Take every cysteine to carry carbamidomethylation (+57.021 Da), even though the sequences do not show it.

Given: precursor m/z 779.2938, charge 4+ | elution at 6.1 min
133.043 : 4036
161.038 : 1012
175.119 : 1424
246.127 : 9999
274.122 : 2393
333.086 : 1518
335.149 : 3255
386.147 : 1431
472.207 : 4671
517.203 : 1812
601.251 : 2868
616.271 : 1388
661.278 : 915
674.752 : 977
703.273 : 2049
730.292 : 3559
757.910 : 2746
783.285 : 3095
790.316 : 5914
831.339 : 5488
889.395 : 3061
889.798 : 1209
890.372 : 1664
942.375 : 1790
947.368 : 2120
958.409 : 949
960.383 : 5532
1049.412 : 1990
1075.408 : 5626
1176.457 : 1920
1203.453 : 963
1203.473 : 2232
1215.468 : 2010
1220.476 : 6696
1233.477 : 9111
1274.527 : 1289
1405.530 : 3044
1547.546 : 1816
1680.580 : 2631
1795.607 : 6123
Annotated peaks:
175.119: y1
335.149: y2
472.207: y3
601.251: y4
730.292: y5
831.339: y6
960.383: y7
1075.408: y8
1176.457: y9
1233.477: y10
674.752: y11^2
1405.530: y12
703.273: y12^2
783.285: y13^2
1680.580: y14
1795.607: y15
274.122: b2
661.278: b5
790.316: b6
1049.412: b8
1220.476: b10
942.375: y7-H2O
1215.468: y10-H2O
1547.546: y13-H2O
889.798: y15-NH3^2
1203.453: b10-NH3
133.043: a1
246.127: a2
333.086: DCG internal
517.203: YSHE internal
Putative IDs:
* CIYSHEVCNGVDDCGDGTDETEEHCR - very strong, 99%
PTMs: only the fixed ones
Chemical formula: C120H180N38O52S4
Precursor mass error: -1.0 ppm
Backbone bonds with an ion: 20 of 25
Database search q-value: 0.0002
Observed mass: 3113.146 Da

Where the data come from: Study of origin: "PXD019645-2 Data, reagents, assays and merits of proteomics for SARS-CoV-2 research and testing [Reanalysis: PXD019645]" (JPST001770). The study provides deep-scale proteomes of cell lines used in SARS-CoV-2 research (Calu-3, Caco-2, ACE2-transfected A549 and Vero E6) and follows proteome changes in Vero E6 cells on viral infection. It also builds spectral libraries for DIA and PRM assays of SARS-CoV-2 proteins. Digestion was done with trypsin. The experiment used Orbitrap Fusion Lumos as its mass spectrometer.